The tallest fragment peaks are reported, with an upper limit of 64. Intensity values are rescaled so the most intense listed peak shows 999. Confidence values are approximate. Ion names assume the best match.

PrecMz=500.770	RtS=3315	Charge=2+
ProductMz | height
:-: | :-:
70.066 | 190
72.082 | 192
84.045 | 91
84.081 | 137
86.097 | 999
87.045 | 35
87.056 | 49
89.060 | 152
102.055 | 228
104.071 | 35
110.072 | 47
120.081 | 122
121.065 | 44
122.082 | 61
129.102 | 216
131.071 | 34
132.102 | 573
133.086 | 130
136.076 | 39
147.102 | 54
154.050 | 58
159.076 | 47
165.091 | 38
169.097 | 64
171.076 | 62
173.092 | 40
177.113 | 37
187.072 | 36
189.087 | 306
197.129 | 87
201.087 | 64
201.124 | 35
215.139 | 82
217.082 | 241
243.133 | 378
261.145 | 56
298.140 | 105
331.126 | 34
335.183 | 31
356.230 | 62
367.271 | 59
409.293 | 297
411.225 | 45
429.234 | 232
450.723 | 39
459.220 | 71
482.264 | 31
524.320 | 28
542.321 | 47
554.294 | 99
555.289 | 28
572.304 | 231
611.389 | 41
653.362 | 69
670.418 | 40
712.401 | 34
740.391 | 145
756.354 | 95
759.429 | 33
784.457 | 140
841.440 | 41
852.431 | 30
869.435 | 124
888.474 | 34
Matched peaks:
132.10 y(1)
261.15 y(2)
429.23 y(4)
542.32 y(5)
670.42 y(6)
784.46 y(7)
217.08 b(2)
331.13 b(3)
459.22 b(4)
572.30 b(5)
335.18 b(6)(2+)
740.39 b(7)
869.44 b(8)
243.13 y(2)-H2O
411.23 y(4)-H2O
554.29 b(5)-H2O
189.09 a(2)
712.40 a(7)
841.44 a(8)
169.10 internal-PA
173.09 internal-AE-CO
201.09 internal-AE
298.14 internal-PAE
356.23 internal-NKL
70.07 imm P
84.05 imm E-H2O
84.08 imm K-NH3
86.10 imm L/I
87.06 imm N
102.06 imm E
Candidate: SENKLPAEL
Confidence: 99%
Theoretical neutral mass: 999.5237 Da | Backbone bonds with an ion: 7 of 8 | Species: Homo sapiens | Stretches of unproven order: S1-E2

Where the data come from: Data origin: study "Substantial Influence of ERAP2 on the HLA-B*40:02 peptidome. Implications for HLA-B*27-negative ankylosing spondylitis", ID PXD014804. The sample derives from Homo sapiens. Conditions of this sample: strain: HMy2.C1R transfected with HLA-B*40:02; material: B lymphoblastoid cells; extract: HLA class I-bound peptides (W6/32 immunoaffinity, acid elution). Data were acquired on peptides that had not been treated with a protease. Spectra were acquired by HCD fragmentation; the instrument was Q Exactive.